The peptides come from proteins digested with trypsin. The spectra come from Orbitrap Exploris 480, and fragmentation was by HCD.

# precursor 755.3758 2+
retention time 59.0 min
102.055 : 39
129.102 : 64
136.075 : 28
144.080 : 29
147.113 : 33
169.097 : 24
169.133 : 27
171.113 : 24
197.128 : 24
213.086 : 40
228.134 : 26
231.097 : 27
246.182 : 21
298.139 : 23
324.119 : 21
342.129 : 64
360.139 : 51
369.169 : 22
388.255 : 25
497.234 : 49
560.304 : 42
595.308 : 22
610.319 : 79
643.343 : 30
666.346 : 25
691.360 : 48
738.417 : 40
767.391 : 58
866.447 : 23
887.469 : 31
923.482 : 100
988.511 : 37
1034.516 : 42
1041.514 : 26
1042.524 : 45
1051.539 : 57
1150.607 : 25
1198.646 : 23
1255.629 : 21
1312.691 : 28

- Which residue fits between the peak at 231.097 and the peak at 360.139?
  The residue mass of glutamate (E) is 129.043, which matches the gap of 129.042.

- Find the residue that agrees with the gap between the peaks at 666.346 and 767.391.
  The interval measures 101.045 and matches threonine (T), residue mass 101.048.

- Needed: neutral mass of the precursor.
  It is 1508.737 Da, since (m/z − 1.00728) × 2 gives that value.

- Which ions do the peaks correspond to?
  147.11: y1 +K; 246.18: y2 +V; 595.31: y5 +YAD; 666.35: y6 +A; 767.39: y7 +T; 923.48: y9 +GV; 1051.54: y10 +Q; 1150.61: y11 +V; 231.10: b2 +ET; 360.14: b3 +E; 129.10: y1-H2O; 1034.52: y10-NH3; 213.09: b2-H2O; 342.13: b3-H2O; 102.06: a1; 228.13: int VQ; 136.08: imm Y

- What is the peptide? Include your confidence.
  {"ETEVQGVTAYADVK": "99%"}

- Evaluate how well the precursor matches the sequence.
  The calculated m/z equals 755.3752; accordingly, the error equals +0.8 ppm.

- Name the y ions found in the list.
  y1, y2, y5, y6, y7, y9, y10 and y11.